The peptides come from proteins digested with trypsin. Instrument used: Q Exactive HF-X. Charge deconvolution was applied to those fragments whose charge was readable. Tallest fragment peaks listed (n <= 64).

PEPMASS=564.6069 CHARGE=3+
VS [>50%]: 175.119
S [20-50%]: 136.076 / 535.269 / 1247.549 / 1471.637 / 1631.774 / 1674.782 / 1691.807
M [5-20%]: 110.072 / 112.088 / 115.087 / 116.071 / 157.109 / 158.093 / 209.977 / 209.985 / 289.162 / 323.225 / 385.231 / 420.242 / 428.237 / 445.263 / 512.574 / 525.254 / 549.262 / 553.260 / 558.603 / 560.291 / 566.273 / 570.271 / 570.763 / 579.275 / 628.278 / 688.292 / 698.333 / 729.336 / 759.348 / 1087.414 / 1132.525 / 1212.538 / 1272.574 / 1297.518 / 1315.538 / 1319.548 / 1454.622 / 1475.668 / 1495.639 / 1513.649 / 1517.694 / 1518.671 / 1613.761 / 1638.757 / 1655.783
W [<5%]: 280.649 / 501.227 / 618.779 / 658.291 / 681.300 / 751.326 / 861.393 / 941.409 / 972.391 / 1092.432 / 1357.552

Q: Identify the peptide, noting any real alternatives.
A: (+304.21)-DDYYRDDNRR (99%)

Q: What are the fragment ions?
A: 175.119 y1 | 445.263 y3 | 560.291 y4 | 280.649 y4^2 | 579.275 y8^2 | 1272.574 y9 | 420.242 b1 | 535.269 b2 | 698.333 b3 | 861.393 b4 | 1132.525 b6 | 1247.549 b7 | 681.300 b8^2 | 1517.694 b9 | 759.348 b9^2 | 157.109 y1-H2O | 158.093 y1-NH3 | 428.237 y3-NH3 | 658.291 y5-NH3 | 570.271 y8-H2O^2 | 570.763 y8-NH3^2 | 628.278 y9-NH3^2 | 558.603 parent-H2O^3 | 1691.807 parent | 112.088 imm R-NH3 | 136.076 imm Y

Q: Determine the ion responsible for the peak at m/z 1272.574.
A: The ion y9 accounts for m/z 1272.574: the last 9 residues (DYYRDDNRR), charge 1+.

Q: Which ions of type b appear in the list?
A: b1, b2, b3, b4, b6, b7, b8 and b9.

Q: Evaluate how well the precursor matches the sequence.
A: Taking 564.6067 as the calculated m/z, the error equals +0.3 ppm.

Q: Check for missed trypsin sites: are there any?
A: Cleavage was missed after R5 and R9, for a total of 2.